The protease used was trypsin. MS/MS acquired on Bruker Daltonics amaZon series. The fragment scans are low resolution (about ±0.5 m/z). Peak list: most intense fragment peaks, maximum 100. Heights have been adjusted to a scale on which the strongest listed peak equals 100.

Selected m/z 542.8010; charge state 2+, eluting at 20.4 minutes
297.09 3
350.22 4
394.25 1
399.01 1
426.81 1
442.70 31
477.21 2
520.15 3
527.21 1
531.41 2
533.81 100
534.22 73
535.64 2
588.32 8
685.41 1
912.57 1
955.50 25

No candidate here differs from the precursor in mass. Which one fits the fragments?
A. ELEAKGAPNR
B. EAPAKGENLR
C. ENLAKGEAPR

B; EAPAKGENLR.

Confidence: almost certain
Interpreted peaks: 442.70: y8^2, 531.41: y4, 533.81: p-18^2, 588.32: y5, 955.50: y9